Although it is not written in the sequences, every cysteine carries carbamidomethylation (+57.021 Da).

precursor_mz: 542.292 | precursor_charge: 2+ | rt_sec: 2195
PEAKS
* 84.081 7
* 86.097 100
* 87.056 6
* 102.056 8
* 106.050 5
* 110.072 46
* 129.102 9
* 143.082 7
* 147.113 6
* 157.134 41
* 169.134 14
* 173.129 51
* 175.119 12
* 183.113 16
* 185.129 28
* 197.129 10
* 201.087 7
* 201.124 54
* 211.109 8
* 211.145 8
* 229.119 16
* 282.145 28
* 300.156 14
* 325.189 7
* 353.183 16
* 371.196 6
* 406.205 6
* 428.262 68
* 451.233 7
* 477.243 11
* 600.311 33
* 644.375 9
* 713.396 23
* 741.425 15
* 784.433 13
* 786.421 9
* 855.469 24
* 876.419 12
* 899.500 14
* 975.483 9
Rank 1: EVAALGDPVGR [99%]
Modified residues: none
Explained intensity: 67%
Backbone bonds with an ion: 6 of 10
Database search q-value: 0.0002
Measured neutral mass: 1082.569 Da
Residues the ladder does not order: E1-V2, G6-D7, P8-G10
Fragment annotation:
ion	m/z
imm L/I	86.097
a1	102.056
internal AA	143.082
internal AL-CO	157.134
internal PV-CO	169.134
y1	175.119
internal AL	185.129
internal PV	197.129
a2	201.124
b2-H2O	211.109
b2	229.119
b3-H2O	282.145
b3	300.156
b4-H2O	353.183
b4	371.196
y4	428.262
y6	600.311
y7	713.396
y8	784.433
y9	855.469
Likely co-fragmented peptide: SLAELHVGDQVASGSR, charge 3, m/z 542.61; its peaks: y4 406.205, y5 477.243, y9 876.419, y10 975.483

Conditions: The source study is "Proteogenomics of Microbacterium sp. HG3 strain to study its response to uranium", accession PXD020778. Sampled organism(s): Microbacterium sp. Sample details: strain: HG3. The proteins had been digested by trypsin. The experiment used Q Exactive HF as its mass spectrometer.